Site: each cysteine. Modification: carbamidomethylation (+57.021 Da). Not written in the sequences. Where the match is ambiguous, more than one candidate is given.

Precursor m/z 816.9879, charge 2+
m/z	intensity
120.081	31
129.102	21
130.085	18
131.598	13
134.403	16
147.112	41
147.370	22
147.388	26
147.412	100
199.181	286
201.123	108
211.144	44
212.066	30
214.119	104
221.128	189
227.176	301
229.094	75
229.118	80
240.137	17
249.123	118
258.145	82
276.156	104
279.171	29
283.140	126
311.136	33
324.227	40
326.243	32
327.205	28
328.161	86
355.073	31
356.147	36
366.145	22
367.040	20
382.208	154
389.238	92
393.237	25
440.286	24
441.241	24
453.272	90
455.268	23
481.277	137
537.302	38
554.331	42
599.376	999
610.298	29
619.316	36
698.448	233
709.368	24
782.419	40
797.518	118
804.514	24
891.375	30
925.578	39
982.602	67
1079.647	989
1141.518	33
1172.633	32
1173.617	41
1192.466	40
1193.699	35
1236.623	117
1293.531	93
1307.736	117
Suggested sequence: LIVNNPGQVVPLIEK
ID confidence: 0.99
Molecular formula: C75H129N19O21; Calculated mass: 1631.9610 Da; Matched intensity: 75%; Bonds covered: 12 of 14; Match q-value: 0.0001; Source protein: Tetratricopeptide repeat protein 21B-like (LOC113500604, A0A7E5W9D5); Residues: 205-219; Species: Trichoplusia ni; Precursor neutral mass: 1631.961 Da
Marked peaks:
120.081	31	?
129.102	21	y1-H2O
130.085	18	y1-NH3
131.598	13	?
134.403	16	?
147.112	41	y1
147.370	22	?
147.388	26	?
147.412	100	?
199.181	286	a2
201.123	108	?
211.144	44	internal PL
212.066	30	?
214.119	104	internal VN
221.128	189	?
227.176	301	b2
229.094	75	internal NN
229.118	80	?
240.137	17	?
249.123	118	?
258.145	82	y2-H2O
276.156	104	y2
279.171	29	?
283.140	126	internal PGQ
311.136	33	?
324.227	40	internal PLI
326.243	32	b3
327.205	28	internal IVN
328.161	86	internal VNN
355.073	31	?
356.147	36	?
366.145	22	?
367.040	20	?
382.208	154	internal PGQV
389.238	92	y3
393.237	25	?
440.286	24	b4
441.241	24	?
453.272	90	internal PLIE
455.268	23	?
481.277	137	internal PGQVV
537.302	38	b5-NH3
554.331	42	b5
599.376	999	y5
610.298	29	?
619.316	36	?
698.448	233	y6
709.368	24	?
782.419	40	?
797.518	118	y7
804.514	24	?
891.375	30	?
925.578	39	y8
982.602	67	y9
1079.647	989	y10
1141.518	33	?
1172.633	32	?
1173.617	41	?
1192.466	40	?
1193.699	35	y11
1236.623	117	?
1293.531	93	?
1307.736	117	y12

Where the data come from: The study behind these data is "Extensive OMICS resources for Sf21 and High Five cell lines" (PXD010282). Organisms in this study: Spodoptera frugiperda and Trichoplusia ni. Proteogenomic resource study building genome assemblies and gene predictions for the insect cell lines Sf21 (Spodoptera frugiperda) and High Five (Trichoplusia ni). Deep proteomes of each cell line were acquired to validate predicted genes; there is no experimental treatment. Sample conditions: strain: High Five; material: cells; extract: tryptic peptides, high pH reversed-phase prefractionated; method: MaxQuant Andromeda peak list, HCD FTMS. The proteins were cleaved with trypsin. Fragment peaks have been charge-reduced to 1+ wherever their charge could be determined.